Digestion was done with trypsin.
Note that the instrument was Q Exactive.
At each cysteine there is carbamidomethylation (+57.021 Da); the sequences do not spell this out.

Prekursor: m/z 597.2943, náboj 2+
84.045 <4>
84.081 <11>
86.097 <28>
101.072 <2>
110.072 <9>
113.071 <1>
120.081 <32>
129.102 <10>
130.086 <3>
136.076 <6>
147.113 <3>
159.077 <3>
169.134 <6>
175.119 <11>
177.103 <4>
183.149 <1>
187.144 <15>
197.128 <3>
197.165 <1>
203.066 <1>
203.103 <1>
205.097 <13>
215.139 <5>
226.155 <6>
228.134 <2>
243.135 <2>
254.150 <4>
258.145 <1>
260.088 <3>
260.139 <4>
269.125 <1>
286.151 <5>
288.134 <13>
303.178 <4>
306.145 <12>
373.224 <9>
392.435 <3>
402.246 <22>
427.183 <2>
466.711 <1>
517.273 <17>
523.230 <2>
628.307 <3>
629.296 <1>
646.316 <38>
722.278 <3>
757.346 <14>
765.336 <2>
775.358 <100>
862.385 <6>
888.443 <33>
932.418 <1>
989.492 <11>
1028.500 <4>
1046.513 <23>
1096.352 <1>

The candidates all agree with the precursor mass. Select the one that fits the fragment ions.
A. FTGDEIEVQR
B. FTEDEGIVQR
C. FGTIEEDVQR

Choice C, FGTIEEDVQR.

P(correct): 0.99
Peak labels: 84.045 -> imm. E-H2O, 86.097 -> imm. L/I, 101.072 -> imm. Q, 120.081 -> imm. F, 159.077 -> internal-GT, 175.119 -> y1, 177.103 -> a2, 187.144 -> internal-TI-CO, 197.128 -> internal-TI-H2O, 205.097 -> b2, 215.139 -> internal-TI, 228.134 -> internal-VQ, 243.135 -> internal-IE, 286.151 -> y2-NH3, 288.134 -> b3-H2O, 303.178 -> y2, 306.145 -> b3, 402.246 -> y3, 517.273 -> y4, 628.307 -> y5-H2O, 646.316 -> y5, 757.346 -> y6-H2O, 775.358 -> y6, 888.443 -> y7, 989.492 -> y8, 1028.500 -> y9-H2O, 1046.513 -> y9